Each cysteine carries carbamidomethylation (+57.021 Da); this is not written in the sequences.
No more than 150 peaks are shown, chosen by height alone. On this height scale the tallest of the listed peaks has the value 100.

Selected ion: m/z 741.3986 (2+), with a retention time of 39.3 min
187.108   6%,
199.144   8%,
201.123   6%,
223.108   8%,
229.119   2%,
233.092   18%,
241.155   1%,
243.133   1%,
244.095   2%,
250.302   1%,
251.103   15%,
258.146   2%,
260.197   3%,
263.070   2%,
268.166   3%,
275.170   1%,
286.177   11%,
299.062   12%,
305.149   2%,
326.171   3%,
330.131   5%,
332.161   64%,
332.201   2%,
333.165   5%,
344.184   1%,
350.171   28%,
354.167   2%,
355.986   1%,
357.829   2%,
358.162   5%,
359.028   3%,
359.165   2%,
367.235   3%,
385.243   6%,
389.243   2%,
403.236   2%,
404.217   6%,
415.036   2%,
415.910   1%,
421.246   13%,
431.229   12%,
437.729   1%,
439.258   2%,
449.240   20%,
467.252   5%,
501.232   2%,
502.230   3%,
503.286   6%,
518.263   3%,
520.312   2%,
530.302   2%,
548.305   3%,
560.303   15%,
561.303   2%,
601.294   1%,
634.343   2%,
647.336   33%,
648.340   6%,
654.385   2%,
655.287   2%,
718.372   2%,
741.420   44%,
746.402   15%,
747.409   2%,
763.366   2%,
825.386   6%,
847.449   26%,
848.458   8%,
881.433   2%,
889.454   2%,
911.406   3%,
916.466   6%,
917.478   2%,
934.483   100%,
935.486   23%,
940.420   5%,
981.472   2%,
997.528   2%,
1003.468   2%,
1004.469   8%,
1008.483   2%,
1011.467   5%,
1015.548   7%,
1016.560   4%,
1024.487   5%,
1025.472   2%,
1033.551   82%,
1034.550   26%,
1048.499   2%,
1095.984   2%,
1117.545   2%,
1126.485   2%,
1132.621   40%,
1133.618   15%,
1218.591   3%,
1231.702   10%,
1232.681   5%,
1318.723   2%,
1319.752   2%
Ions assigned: 260.197 y2, 389.243 y3, 503.286 y4, 560.303 y5, 647.336 y6, 746.402 y7, 847.449 y8, 934.483 y9, 1033.551 y10, 1132.621 y11, 1318.723 y13, 251.103 b2, 350.171 b3, 449.240 b4, 548.305 b5, 916.466 y9-H2O, 1015.548 y10-H2O, 233.092 b2-H2O, 332.161 b3-H2O, 431.229 b4-H2O, 530.302 b5-H2O, 718.372 b7-H2O, 223.108 a2, 421.246 a4, 520.312 a5, 187.108 int. SV, 199.144 int. VV, 201.123 int. TV, 243.133 int. EL, 244.095 int. NE, 268.166 int. SVV-H2O, 286.177 int. SVV, 385.243 int. SVVV, 333.165 b3-H2O isotope, 561.303 y5 isotope, 648.340 y6 isotope, 747.409 y7 isotope, 848.458 y8 isotope, 917.478 y9-H2O isotope, 935.486 y9 isotope, 1016.560 y10-H2O isotope, 1034.550 y10 isotope, 1133.618 y11 isotope
Candidate peptides:
1. YSVVVSTVSGNELK (near certain)
Chemical formula: C65H108N16O23
Calculated mass: 1480.7773 Da
Matched intensity: 76%
Backbone bonds with an ion: 12 of 13
Protein match: Proteasome adapter and scaffold protein ECM29 (ECPAS, Q5VYK3)
Residues: 717-730
Taxon: Homo sapiens
Precursor neutral mass: 1480.783 Da

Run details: The sample originates from Homo sapiens. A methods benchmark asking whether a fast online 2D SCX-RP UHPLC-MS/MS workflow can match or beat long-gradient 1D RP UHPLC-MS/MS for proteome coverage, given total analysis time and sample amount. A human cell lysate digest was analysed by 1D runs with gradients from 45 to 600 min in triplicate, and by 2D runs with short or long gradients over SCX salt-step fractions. Fragmented by HCD.